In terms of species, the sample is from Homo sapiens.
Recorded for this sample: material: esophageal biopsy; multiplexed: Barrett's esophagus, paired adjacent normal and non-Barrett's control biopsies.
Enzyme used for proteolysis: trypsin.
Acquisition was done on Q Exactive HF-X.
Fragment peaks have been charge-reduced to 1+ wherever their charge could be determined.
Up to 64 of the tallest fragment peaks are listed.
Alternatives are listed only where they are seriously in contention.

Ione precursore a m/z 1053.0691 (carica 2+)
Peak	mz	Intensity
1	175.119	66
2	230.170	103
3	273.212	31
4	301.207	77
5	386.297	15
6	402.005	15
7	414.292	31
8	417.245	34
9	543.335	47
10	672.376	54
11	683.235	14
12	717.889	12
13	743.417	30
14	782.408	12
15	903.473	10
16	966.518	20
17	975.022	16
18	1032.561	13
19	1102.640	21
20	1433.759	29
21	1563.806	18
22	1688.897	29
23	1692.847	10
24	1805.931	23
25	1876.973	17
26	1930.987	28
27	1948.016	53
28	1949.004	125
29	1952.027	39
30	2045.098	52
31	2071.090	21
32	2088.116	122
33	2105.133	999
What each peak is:
m/z 175.12: y1+
m/z 230.17: tag ion
m/z 273.21: a1+
m/z 301.21: b1+
m/z 386.30: a2+
m/z 414.29: b2+
m/z 417.25: y3+
m/z 543.34: b3+
m/z 672.38: b4+
m/z 743.42: b5+
m/z 1102.64: y7+
m/z 1433.76: y10+
m/z 1688.90: b11+
m/z 2105.13: parent+
Call: (tmt)-ALEEAMEQK(tmt)AELER
Match confidence: 0.99
Modified residues: a TMT 6/10/11-plex tag on the N-terminus and a TMT 6/10/11-plex tag on K9; Calculated monoisotopic mass: 2104.1240 Da; Error: -0.2 ppm; Bond coverage: 8 of 13; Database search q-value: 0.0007; Organism: Homo sapiens; Order taken from the database: M6-E7, Q8-E11, L12-E13